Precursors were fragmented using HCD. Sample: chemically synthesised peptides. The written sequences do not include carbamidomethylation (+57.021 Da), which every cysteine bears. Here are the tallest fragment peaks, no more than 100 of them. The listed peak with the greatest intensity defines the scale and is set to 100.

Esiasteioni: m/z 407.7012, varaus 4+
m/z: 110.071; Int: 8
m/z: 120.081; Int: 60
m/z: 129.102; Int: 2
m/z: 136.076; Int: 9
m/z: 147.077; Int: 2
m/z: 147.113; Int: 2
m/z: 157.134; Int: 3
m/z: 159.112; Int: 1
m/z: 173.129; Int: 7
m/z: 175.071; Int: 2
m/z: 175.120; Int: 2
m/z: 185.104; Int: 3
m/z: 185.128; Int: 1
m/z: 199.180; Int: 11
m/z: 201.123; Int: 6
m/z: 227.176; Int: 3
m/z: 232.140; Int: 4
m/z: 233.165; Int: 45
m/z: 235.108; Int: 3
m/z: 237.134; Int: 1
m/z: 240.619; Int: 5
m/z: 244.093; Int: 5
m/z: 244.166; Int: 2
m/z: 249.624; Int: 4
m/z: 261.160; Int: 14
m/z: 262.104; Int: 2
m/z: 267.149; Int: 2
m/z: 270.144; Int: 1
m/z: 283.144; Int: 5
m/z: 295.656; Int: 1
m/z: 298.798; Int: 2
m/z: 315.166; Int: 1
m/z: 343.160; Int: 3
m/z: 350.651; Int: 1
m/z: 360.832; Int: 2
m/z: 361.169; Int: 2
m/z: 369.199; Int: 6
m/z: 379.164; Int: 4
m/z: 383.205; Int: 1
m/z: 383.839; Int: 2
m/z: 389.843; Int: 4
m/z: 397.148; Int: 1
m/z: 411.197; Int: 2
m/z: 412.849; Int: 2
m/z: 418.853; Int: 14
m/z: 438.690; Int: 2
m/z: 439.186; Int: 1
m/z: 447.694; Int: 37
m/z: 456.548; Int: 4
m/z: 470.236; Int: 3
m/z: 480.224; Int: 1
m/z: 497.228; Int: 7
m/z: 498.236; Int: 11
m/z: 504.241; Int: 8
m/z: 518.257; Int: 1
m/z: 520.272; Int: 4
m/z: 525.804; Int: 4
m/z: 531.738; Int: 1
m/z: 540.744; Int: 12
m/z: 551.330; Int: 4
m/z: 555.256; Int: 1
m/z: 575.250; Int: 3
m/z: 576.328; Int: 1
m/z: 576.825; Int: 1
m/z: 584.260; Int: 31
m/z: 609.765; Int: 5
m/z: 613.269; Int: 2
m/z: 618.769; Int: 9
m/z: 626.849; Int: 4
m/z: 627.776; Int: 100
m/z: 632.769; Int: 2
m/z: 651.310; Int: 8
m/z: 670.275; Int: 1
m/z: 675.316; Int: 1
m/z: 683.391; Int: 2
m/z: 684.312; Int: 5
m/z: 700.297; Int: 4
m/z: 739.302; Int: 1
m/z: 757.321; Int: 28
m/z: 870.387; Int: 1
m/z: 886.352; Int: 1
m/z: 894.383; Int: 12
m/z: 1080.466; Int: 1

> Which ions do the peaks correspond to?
{"y1": 175.120, "y2": 232.140, "y3": 369.199, "y3^2": 185.104, "y4^2": 249.624, "y5": 613.269, "y6": 700.297, "y6^2": 350.651, "y7": 757.321, "y7^2": 379.164, "y8": 894.383, "y8^2": 447.694, "y8^3": 298.798, "y9^2": 497.228, "y10^2": 540.744, "y10^3": 360.832, "y11^2": 584.260, "y11^3": 389.843, "y12^2": 627.776, "y12^3": 418.853, "y13^2": 684.312, "y13^3": 456.548, "b2": 261.160, "y4-H2O^2": 240.619, "y8-H2O^2": 438.690, "y10-H2O^2": 531.738, "y11-H2O^2": 575.250, "y12-H2O^2": 618.769, "y13-H2O^2": 675.316, "a2": 233.165, "int SS-CO": 147.077, "int IS-CO": 173.129, "int SS": 175.071, "int LI-CO": 199.180, "int IS": 201.123, "int LI": 227.176, "int VH": 237.134, "int SSS-H2O": 244.093, "int SSS": 262.104, "int SSSV": 361.169, "int HGSD": 397.148, "int SSVH": 411.197, "immonium H": 110.071, "immonium F": 120.081}

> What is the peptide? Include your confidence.
FLISSSVHGSDEHGR
Reliability: secure

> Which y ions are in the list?
y1, y2, y3, y4, y5, y6, y7, y8, y9, y10, y11, y12 and y13.

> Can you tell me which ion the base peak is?
It is y12^2 at m/z 627.776: the last 12 residues (SSSVHGSDEHGR), charge 2+.